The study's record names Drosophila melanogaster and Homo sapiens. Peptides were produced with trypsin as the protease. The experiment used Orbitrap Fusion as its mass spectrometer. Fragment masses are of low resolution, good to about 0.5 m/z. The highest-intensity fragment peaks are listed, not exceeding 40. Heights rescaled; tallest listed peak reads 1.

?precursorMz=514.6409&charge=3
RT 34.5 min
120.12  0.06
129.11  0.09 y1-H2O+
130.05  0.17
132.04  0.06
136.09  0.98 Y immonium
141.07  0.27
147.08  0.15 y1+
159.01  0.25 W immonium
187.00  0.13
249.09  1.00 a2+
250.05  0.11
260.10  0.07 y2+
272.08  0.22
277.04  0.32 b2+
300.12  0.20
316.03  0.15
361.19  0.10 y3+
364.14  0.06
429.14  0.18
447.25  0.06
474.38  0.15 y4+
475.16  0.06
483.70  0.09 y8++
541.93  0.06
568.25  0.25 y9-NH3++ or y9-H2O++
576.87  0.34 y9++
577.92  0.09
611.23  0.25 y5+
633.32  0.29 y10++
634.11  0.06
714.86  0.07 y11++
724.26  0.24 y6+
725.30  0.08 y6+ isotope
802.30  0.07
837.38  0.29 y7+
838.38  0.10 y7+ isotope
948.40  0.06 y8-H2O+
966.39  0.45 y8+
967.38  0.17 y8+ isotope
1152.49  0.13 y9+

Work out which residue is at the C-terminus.
Lysine, K.

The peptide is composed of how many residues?
Number of residues: 12.

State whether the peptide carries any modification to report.
No reportable modification.

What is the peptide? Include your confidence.
LYLWEILHLTIK - 99%

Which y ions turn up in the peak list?
y1, y2, y3, y4, y5, y6, y7, y8, y9, y10 and y11.

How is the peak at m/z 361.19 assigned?
The annotation at m/z 361.19 is y3+, which stands for the last 3 residues (TIK), charge 1+.